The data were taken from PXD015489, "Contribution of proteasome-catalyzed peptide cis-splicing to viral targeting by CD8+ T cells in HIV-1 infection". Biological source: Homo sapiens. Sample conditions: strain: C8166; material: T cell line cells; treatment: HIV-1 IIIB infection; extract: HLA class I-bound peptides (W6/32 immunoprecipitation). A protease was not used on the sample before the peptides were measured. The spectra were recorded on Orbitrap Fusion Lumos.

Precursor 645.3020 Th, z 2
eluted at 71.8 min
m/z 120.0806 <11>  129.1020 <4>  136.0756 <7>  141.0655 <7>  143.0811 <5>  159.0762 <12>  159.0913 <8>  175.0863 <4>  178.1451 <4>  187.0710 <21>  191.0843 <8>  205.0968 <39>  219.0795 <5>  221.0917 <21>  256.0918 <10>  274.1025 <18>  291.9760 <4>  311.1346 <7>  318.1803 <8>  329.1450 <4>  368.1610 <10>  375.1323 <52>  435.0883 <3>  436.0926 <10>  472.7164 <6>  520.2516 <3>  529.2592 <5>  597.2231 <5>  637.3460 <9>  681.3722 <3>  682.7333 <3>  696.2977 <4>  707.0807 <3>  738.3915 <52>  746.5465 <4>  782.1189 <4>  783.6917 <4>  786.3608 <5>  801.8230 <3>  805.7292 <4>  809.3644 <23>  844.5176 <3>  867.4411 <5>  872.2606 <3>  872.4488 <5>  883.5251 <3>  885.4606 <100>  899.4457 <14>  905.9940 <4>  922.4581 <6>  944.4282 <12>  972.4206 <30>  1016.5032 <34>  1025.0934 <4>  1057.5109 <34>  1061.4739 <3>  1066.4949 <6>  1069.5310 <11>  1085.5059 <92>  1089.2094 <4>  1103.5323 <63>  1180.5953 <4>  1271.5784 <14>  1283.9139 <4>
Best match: GESMFTRYLW
Confidence: 99%
Alternative assignments: nothing close
Modifications: none; Protein: Epididymis-specific alpha-mannosidase (MAN2B2, Q9Y2E5); Residues: 382-391; Taxon: Homo sapiens; Observed mass: 1288.589 Da; Residues whose order the peaks leave open: G1-E2
Peak identities: y1 205.0968 | y2 318.1803 | y4 637.3460 | y5 738.3915 | y6 885.4606 | y7 1016.5032 | y8 1103.5323 | b2 187.0710 | b3 274.1025 | b7 809.3644 | b8 972.4206 | b9 1085.5059 | b3-H2O 256.0918 | a2 159.0762 | a8 944.4282 | a9 1057.5109 | int SM-CO 191.0843 | int SM 219.0795 | imm. F 120.0806 | imm. Y 136.0756 | imm. W 159.0913